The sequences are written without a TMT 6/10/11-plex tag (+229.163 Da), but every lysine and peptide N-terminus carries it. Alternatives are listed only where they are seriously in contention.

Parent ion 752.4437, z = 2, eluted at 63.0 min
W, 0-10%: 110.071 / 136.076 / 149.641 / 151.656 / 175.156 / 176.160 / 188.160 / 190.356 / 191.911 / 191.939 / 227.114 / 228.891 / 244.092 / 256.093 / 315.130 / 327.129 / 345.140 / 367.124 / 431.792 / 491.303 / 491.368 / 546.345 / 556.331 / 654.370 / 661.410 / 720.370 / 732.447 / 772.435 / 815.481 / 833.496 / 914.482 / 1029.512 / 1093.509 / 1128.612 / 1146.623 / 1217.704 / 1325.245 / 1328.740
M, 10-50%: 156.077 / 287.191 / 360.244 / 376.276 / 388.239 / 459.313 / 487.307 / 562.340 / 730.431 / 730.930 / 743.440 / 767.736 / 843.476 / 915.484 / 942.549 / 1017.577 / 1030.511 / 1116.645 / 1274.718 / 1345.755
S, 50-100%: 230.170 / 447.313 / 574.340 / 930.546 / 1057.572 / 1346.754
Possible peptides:
#1 GTVSPTAVDAK (prob. 99%)
Modifications: only the fixed ones
Chemical formula: C60[13C]8H116N14[15N]2O21
Calculated mass: 1502.8710 Da
Error: +1.2 ppm
Share of listed intensity explained: 63%
Backbone bonds with an ion: 10 of 10
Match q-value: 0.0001
Ion assignments: y2 (447.313), cleaved tag (230.170), b9 (1057.572), b4 (574.340), y7 (930.546), y1 (376.276), precursor-H2O 2+ (743.440), y8 (1017.577), b2 (388.239), b3 (487.307), y3 (562.340), b7 (843.476), a3 (459.313), b8 (942.549), b1 (287.191), y9 (1116.645), a2 (360.244), b6 (772.435), y4 (661.410), y5 (732.447), a4 (546.345), b10 (1128.612), y6-H2O (815.481), y10 (1217.704), y6 (833.496), b4-H2O (556.331)

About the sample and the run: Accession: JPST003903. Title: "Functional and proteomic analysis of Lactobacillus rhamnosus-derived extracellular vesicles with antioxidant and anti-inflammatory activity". Species: Lacticaseibacillus rhamnosus. Cleaved with trypsin. Dissociation method: HCD.